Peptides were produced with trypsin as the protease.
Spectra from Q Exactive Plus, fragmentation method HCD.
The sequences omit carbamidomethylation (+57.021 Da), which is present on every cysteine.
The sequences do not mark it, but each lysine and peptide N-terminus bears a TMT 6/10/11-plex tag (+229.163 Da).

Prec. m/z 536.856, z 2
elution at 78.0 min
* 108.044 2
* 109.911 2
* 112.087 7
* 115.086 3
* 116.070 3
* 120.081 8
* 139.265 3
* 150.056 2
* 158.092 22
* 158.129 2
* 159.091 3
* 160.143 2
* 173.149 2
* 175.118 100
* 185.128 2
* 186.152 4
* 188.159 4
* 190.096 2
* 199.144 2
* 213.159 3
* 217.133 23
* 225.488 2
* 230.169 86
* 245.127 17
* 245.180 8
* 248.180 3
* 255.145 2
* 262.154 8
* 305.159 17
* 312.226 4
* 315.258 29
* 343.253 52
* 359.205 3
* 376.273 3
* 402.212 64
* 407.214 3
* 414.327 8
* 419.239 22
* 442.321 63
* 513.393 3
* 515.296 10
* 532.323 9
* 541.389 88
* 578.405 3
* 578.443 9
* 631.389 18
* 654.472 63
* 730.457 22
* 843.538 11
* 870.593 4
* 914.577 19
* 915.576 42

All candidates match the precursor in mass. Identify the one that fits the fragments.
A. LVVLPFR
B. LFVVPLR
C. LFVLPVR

Select A (LVVLPFR). Matched b and y ions per candidate: 9 for A, 3 for B and 3 for C.

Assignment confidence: strong
Peak identities: {"immonium R-NH3": 112.087, "immonium F": 120.081, "y(1)-NH3": 158.092, "y(1)": 175.118, "internal VV": 199.144, "internal VL": 213.159, "internal PF-CO": 217.133, "whole tag": 230.169, "internal PF": 245.127, "y(2)-NH3": 305.159, "internal VVL": 312.226, "a(1)": 315.258, "b(1)": 343.253, "y(3)-NH3": 402.212, "a(2)": 414.327, "y(3)": 419.239, "b(2)": 442.321, "a(3)": 513.393, "y(4)-NH3": 515.296, "y(4)": 532.323, "b(3)": 541.389, "y(5)": 631.389, "b(4)": 654.472, "y(6)": 730.457}